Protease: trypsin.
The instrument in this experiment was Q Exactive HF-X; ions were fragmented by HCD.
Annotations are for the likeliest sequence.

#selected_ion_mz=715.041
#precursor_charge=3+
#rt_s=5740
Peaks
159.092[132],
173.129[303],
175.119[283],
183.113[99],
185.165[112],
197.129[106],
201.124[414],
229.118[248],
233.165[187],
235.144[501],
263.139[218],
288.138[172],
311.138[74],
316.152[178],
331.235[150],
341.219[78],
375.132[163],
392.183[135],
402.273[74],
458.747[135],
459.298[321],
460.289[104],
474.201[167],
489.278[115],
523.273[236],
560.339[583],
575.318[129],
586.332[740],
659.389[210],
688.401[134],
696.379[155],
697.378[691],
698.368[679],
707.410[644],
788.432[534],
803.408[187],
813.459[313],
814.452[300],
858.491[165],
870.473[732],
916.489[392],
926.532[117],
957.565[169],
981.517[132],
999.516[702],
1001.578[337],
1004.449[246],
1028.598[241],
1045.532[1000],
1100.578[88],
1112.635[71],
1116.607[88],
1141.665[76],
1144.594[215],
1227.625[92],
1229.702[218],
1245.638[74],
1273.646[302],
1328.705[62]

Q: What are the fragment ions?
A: 331.24 y3 +LAK, 402.27 y4 +A, 459.30 y5 +G, 560.34 y6 +T, 707.41 y7 +F, 870.47 y8 +Y, 999.52 y9 +E, 1227.63 y11 +EV, 659.39 b5, 788.43 b6 +E, 916.49 b7 +Q, 458.75 b7 2+, 1045.53 b8 +E, 523.27 b8 2+, 1144.59 b9 +V, 1273.65 b10 +E, 201.12 y2-NH3, 233.17 a2, 1116.61 a9, 229.12 internal EV, 311.14 internal YF, 392.18 internal VEY

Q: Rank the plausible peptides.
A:
- IFRELEQEVEYFTGALAK | almost certain, 99%

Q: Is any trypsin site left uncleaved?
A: Total missed: 1 (after R3).

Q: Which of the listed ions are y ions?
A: y3, y4, y5, y6, y7, y8, y9 and y11.

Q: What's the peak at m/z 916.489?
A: m/z 916.489 represents b7, namely the first 7 residues (IFRELEQ), charge 1+.

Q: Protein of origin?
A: DNA oxidative demethylase ALKBH2 (Alkbh2, Q6P6J4), residues 59 to 76.